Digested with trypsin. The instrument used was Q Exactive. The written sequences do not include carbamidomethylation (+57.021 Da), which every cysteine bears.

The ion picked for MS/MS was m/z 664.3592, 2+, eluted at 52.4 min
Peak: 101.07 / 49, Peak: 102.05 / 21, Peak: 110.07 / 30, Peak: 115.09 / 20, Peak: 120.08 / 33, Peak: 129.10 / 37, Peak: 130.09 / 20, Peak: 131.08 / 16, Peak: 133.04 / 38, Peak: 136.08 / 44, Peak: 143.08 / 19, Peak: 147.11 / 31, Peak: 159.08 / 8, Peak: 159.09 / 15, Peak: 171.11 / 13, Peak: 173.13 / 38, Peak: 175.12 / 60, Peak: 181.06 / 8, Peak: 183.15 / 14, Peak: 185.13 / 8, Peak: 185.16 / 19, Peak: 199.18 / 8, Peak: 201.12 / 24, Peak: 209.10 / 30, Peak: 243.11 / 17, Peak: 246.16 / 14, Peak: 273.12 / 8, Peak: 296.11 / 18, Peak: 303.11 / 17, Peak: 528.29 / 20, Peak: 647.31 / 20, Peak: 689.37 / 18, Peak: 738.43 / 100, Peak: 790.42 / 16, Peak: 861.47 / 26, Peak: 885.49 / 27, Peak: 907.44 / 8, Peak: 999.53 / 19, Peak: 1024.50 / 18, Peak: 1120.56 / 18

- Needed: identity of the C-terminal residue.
  R = arginine.

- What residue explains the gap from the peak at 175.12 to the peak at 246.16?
  The spacing comes out at 71.04. That corresponds to alanine (A), residue mass 71.04.

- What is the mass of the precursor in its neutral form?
  Using (m/z − 1.00728) × 2, the mass is 1326.704 Da.

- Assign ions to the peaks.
  y8+ at 738.43, y1+ at 175.12, immonium Q at 101.07, a2+ at 173.13, immonium F at 120.08, y9+ at 885.49, b2+ at 201.12, y6+ at 528.29, y10+ at 999.53, y2+ at 246.16

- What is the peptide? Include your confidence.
  1. SLQNFPIGGPAAR, confident, 99%

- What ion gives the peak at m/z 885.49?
  m/z 885.49 corresponds to y9+, i.e. the last 9 residues (FPIGGPAAR), charge 1+.

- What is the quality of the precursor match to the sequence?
  Calculated m/z 664.3595 implies an error of -0.4 ppm.